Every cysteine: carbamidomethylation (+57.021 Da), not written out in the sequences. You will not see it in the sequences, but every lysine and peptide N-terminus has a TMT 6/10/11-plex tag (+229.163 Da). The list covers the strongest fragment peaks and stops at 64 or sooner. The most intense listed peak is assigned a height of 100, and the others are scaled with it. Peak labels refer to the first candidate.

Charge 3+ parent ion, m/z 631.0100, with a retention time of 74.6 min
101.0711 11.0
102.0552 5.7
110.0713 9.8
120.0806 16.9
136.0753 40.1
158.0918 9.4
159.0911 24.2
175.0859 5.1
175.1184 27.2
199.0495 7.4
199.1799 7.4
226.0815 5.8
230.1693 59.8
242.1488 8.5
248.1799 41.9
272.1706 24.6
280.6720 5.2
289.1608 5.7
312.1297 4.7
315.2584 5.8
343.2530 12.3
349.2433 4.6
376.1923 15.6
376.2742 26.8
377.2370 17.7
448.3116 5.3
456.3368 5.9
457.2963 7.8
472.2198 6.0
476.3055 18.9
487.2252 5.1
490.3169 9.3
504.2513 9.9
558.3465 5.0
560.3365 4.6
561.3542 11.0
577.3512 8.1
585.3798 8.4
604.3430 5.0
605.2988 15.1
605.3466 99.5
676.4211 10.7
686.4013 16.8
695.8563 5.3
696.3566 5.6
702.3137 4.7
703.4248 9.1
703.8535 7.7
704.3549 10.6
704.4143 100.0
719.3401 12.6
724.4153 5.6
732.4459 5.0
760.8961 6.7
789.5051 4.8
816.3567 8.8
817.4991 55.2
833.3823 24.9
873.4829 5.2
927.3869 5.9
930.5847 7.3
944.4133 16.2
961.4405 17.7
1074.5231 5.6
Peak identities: y1 +R at 175.1184; y2 +N at 289.1608; y3 +S at 376.1923; y4 +Q at 504.2513; y5 +T at 605.2988; y6 +N at 719.3401; y7 +N at 833.3823; y8 +Q at 961.4405; y9 +L at 1074.5231; b1 +F at 377.2370; b2 +V at 476.3055; b3 +E at 605.3466; b4 +V at 704.4143; b5 +L at 817.4991; b6 +L at 930.5847; y1-NH3 at 158.0918; y4-NH3 at 487.2252; y6-NH3 at 702.3137; y7-NH3 at 816.3567; y8-NH3 at 944.4133; y8-H2O++ at 472.2198; b4-H2O at 686.4013; a1 at 349.2433; a2 at 448.3116; a3 at 577.3512; a4 at 676.4211; a5 at 789.5051; LQ internal at 242.1488; imm(Q) at 101.0711; imm(E) at 102.0552; imm(F) at 120.0806; whole tag at 230.1693
ID: FVEVLLQNNTQSNR
Probability: 99%
Other possibilities: none found
Modified residues: only the fixed ones; Monoisotopic mass: 1890.0162 Da; Error: -4.2 ppm; Matched intensity: 65%; Cleavages seen: 13 of 13; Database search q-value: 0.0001

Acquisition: Sampled organism(s): Mus musculus. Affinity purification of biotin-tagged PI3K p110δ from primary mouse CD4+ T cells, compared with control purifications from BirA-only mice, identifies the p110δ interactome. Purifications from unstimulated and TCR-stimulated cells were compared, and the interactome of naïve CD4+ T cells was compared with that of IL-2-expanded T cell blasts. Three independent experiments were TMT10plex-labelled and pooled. Recorded for this sample: material: CD4+ T cell blasts; extract: streptavidin affinity purification; mixed: p110δ-AviTag vs control pull-down, unstimulated vs TCR-stimulated. Digestion of the proteins employed trypsin. The spectra come from Q Exactive Plus, and fragmentation was by HCD.